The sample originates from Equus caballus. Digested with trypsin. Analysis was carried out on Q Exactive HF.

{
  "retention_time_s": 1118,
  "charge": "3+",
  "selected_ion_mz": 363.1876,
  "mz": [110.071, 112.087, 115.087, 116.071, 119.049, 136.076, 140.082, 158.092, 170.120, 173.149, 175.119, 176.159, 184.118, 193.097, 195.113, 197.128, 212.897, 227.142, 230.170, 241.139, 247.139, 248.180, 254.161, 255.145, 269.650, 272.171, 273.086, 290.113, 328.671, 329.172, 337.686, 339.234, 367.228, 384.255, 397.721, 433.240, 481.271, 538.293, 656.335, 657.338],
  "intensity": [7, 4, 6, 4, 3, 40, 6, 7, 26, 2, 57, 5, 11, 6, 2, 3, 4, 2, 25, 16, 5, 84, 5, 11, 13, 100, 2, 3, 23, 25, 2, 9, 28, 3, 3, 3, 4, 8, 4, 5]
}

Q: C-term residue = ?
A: Arginine (R).

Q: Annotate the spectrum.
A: [(110.07, "imm H"), (112.09, "imm R-NH3"), (136.08, "imm Y"), (158.09, "y1-NH3"), (175.12, "y1"), (184.12, "b1++"), (230.17, "cleaved tag"), (241.14, "b2++"), (254.16, "y2-H2O"), (255.15, "y2-NH3"), (269.65, "b3++"), (272.17, "y2"), (339.23, "a1"), (367.23, "b1"), (481.27, "b2"), (538.29, "b3")]

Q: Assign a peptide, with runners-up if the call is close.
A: [TMT6plex]-HNGYDPR 0.98

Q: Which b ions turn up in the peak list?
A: b1, b2 and b3.